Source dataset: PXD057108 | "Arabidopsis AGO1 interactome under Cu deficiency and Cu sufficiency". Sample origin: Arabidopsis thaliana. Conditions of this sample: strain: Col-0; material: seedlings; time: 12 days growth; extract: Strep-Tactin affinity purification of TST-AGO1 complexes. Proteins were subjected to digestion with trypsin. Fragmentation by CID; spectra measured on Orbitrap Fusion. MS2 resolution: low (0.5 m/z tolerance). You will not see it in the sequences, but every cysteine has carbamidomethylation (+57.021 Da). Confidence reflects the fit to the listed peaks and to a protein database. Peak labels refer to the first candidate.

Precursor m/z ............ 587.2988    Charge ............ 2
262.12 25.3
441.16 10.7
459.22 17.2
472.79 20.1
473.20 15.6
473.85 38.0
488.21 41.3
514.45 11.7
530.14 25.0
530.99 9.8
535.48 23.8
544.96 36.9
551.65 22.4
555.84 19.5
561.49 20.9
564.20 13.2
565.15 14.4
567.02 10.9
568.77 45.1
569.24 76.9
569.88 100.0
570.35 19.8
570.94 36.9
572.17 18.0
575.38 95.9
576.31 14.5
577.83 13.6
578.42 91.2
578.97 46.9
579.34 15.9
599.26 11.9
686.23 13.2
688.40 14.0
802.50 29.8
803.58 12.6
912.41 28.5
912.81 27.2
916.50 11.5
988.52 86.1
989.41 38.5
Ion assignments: y2 +SR (262.12), y4 +PE (488.21), y5 +S (575.38), y6 +L (688.40), y7 +N (802.50), y9 +GE (988.52), b6 (599.26), b7 +S (686.23), b9 +PE (912.41), precursor-H2O 2+ (578.42), y5 M+1 (576.31), y7 M+1 (803.58), y9 M+1 (989.41)
Putative peptide: GKGENLSPESR (high, 99%)
PTMs: none; Formula: C47H80N16O19; Precursor error: +3.8 ppm; Bonds covered: 6 of 10; Precursor neutral mass: 1172.583 Da; Stretches of unproven order: G1-K2, G3-E4, P8-E9, S10-R11